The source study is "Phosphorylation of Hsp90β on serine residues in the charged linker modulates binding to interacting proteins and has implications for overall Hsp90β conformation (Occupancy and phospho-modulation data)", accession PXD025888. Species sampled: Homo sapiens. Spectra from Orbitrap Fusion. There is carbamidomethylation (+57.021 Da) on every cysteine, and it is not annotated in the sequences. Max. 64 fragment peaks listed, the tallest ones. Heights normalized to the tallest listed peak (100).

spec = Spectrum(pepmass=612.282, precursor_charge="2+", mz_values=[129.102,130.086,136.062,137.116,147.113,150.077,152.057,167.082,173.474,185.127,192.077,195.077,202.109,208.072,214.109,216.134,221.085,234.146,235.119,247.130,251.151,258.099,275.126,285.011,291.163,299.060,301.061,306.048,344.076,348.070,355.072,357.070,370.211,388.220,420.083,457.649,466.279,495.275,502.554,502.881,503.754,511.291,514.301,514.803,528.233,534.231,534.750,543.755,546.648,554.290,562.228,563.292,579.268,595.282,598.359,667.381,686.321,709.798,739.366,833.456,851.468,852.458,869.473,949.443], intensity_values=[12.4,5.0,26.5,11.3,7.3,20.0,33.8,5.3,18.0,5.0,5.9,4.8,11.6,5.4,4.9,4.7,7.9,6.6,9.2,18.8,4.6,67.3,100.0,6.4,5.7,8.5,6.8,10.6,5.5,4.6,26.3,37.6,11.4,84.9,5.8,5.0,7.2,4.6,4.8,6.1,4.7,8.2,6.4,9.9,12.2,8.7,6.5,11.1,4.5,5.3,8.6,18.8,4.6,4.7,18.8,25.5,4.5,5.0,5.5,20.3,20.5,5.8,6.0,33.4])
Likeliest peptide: HHPSS(ph)PLPGSK
Chance of being right: 0.90
Also possible: HHPS(ph)SPLPGSK, probability 0.10
The fragments leave the site open.
Mods: phosphorylation on S5; Chemical formula: C50H79N16O18P; Monoisotopic mass: 1222.5496 Da; Intensity explained: 47%; Organism: Homo sapiens; Observed mass: 1222.549 Da; Order not shown by the fragments: P3-S5, P6-L7, P8-G9
Annotated peaks under the best match:
129.102: y1-H2O
130.086: y1-NH3
147.113: y1
216.134: y2-H2O
234.146: y2
235.119: int(HP)
247.130: a2
275.126: b2
370.211: y4-H2O
388.220: y4
528.233: b5-H3PO4
534.750: y10-H2O 2+
543.755: y10 2+
562.228: int(PSS(ph)PL)
563.292: p-H3PO4 2+
598.359: y6
667.381: y7-H3PO4
851.468: y9-H3PO4
852.458: y9-H3PO4 iso1
949.443: y9